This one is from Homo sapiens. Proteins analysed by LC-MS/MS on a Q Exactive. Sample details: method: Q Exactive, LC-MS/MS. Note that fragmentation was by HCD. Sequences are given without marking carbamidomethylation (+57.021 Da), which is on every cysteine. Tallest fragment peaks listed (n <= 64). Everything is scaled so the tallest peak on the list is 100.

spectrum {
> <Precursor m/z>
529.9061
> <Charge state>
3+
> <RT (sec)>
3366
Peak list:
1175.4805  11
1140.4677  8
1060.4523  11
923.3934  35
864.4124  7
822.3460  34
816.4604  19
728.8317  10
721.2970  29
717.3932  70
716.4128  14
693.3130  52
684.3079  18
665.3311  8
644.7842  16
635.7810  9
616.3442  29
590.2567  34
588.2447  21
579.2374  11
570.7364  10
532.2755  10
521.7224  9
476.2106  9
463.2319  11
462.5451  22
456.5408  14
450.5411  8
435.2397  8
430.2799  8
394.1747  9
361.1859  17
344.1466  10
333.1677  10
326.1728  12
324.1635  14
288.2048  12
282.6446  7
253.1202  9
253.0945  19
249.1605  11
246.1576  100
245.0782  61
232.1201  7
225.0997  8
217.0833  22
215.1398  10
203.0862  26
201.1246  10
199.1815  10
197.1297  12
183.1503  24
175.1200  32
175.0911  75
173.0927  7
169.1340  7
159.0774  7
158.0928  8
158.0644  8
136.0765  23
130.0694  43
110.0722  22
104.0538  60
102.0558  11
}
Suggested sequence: MAPIDHTTMNDDAR [secure]
Molecular formula: C63H102N20O24S2; Mass error: +9.3 ppm; Intensity explained: 57%; Bonds covered: 13 of 13; From protein: Protein AATF (AATF, Q9NY61); Position in protein: 527-540; Protein's organism: Homo sapiens; Precursor neutral mass: 1586.696 Da
Explained peaks: y2 at 246.1576 | a2 at 175.0911 | imm M at 104.0538 | y12^2+ at 693.3130 | y8 at 923.3934 | y7 at 822.3460 | y5 at 590.2567 | y1 at 175.1200 | y6 at 721.2970 | b2 at 203.0862 | imm H at 110.0722 | y12^3+ at 462.5451 | y10^2+ at 588.2447 | DH internal at 253.0945 | y12-18^2+ at 684.3079 | y3 at 361.1859 | y11^2+ at 644.7842 | PID internal at 326.1728 | PIDH internal at 463.2319 | y9 at 1060.4523 | y10-18^2+ at 579.2374 | y10 at 1175.4805 | y13^2+ at 728.8317 | y4 at 476.2106 | y11-18^2+ at 635.7810 | y9-18^2+ at 521.7224 | y1-17 at 158.0928 | DH-28 internal at 225.0997 | PIDHTT internal at 665.3311